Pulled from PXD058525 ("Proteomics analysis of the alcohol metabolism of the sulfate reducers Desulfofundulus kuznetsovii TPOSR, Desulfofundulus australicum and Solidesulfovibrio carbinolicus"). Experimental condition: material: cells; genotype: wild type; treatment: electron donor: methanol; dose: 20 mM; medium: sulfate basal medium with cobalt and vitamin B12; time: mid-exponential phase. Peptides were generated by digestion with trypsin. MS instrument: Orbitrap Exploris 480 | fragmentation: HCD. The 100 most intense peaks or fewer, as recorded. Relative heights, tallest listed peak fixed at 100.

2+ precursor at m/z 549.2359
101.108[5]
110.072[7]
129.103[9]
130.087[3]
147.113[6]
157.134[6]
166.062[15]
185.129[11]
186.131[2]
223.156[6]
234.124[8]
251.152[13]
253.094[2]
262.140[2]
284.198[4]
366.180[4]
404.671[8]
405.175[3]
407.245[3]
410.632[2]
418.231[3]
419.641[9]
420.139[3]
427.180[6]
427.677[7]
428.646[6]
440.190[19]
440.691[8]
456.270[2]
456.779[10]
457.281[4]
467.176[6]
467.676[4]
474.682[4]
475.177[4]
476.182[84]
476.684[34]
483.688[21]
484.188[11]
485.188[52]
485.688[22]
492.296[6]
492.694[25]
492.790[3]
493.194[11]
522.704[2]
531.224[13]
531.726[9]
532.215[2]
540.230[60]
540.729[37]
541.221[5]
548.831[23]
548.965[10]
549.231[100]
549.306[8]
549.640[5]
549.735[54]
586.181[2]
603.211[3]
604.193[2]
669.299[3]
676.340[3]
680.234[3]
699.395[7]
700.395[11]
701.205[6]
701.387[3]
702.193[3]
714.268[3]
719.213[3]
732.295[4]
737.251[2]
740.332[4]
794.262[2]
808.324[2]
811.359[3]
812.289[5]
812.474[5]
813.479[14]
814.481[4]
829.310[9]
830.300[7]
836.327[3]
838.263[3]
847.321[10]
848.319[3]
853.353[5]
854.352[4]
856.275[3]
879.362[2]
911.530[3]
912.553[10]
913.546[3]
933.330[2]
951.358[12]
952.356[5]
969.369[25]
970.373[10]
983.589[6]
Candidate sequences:
- IHDFEGVDK, carrying a calcium ion in place of two protons (+37.947 Da) at an undetermined site - good, 90%
Fragment ions:
147.113	y1
262.140	y2
418.231	y4
732.295	y6
847.321	y7
492.694	y8++
251.152	b2
366.180	b3
680.234	b5
737.251	b6
836.327	b7
951.358	b8
476.182	b8++
129.103	y1-H2O
130.087	y1-NH3
714.268	y6-H2O
829.310	y7-H2O
830.300	y7-NH3
483.688	y8-H2O++
933.330	b8-H2O
467.176	b8-H2O++
223.156	a2
540.230	precursor-H2O++
549.231	precursor++
253.094	internal HD
101.108	immonium K
110.072	immonium H
467.676	b8-H2O++ isotope
476.684	b8++ isotope
484.188	y8-H2O++ isotope
493.194	y8++ isotope
540.729	precursor-H2O++ isotope
549.735	precursor++ isotope
848.319	y7 isotope
952.356	b8 isotope